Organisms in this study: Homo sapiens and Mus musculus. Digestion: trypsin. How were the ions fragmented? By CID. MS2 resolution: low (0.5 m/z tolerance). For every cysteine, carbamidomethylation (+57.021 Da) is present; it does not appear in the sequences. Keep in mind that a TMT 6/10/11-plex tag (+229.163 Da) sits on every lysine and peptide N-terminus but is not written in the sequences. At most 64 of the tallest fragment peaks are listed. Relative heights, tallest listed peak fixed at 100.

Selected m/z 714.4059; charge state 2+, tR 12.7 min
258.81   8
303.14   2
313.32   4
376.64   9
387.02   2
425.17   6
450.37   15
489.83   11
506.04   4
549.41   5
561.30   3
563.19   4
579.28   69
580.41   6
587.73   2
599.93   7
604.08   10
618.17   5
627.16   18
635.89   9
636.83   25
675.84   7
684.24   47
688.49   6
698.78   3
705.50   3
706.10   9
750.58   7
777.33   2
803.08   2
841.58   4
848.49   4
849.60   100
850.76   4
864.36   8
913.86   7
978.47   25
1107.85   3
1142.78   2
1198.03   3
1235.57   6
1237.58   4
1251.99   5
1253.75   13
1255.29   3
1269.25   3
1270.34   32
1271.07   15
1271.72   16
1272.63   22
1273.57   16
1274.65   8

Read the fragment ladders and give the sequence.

The 2+ precursor at m/z 714.4059 corresponds to a neutral mass of 1426.797 Da.

y ladder as read from the C-terminus, with water plus a proton (19.018) as the base:
y2 303.14: +284.12 = a gap (could be F + H, or H + M(+15.99), or Q + R, in either order)
y3 450.37: +147.23 = F
y4 579.28: +128.91 = E
y6 841.58: +262.30 = a gap (could be D + F, or D + M(+15.99), or M + M, or V + Y, in either order)
What remains between the final y ion and the whole peptide (MH+)? 586.22 = K(+229.16) with the terminal +229.16

b ladder, read from the N-terminal end, beginning with a proton (1.007):
b? 849.60: +848.59 = an unresolved gap
b? 978.47: +128.87 = E
b? 1253.75: +275.28 = a gap (could be C(+57.02) + D, or F + Q, or M(+15.99) + Q, in either order)
What is left from the last b ion to MH+ less water: 156.04 = R

Between the cleavages of b 1253.75 and y 303.14, by the precursor mass: 128.08 = Q

Reading, N- to C-terminus: K[262.30 Da]EFQR (unresolved stretches are given as masses).

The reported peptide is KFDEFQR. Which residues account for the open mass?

FD weighs 262.095, for the gap of 262.30.
The whole peptide comes to 1426.797 Da, against 1426.797 measured.

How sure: strong
Annotated peaks: 303.14: y2 | 450.37: y3 | 489.83: b4++ | 561.30: y4-H2O | 579.28: y4 | 580.41: y4 isotope | 705.50: prec-H2O++ | 841.58: y6 | 849.60: b3 | 850.76: b3 isotope | 978.47: b4 | 1107.85: b5-H2O | 1253.75: b6